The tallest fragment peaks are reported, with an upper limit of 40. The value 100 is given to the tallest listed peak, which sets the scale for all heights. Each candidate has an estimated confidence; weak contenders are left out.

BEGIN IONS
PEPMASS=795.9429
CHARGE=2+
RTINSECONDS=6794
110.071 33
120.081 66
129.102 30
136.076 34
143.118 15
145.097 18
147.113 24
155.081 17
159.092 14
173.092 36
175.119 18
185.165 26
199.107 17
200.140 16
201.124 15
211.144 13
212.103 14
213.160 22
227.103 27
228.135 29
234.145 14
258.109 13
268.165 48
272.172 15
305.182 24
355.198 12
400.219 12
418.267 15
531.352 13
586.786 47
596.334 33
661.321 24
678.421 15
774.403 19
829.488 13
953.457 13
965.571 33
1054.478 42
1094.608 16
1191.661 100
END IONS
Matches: {"ATLNPESSLFIIASK": "firm"}
Modifications: none
Chemical formula: C72H119N17O23
Mass error: +3.0 ppm
Explained intensity: 65%
Protein's organism: Bos taurus
Precursor neutral mass: 1589.871 Da
Residues the ladder does not order: A1-T2, L3-N4, S7-L9
Peak labels:
* 120.081 = F immonium
* 129.102 = y1-H2O
* 145.097 = a2
* 147.113 = y1
* 155.081 = b2-H2O
* 173.092 = b2
* 199.107 = internal-PE-CO
* 200.140 = internal-LN-CO
* 201.124 = internal-SL
* 212.103 = internal-NP
* 227.103 = internal-PE
* 228.135 = internal-LN
* 234.145 = y2
* 268.165 = b3-H2O
* 305.182 = y3
* 400.219 = b4
* 418.267 = y4
* 531.352 = y5
* 596.334 = y11^2+
* 661.321 = internal-PESSLF
* 678.421 = y6
* 965.571 = y9
* 1094.608 = y10
* 1191.661 = y11

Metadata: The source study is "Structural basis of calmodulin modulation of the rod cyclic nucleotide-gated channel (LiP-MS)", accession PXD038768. The specimen is from Bos taurus. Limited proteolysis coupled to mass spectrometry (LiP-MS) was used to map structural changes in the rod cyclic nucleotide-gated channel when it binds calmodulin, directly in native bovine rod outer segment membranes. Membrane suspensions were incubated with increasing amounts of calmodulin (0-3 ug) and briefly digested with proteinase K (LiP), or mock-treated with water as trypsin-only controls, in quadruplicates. Sample conditions: material: rod outer segment membranes. Digestion enzyme: trypsin. Instrument: Orbitrap Exploris 480, HCD.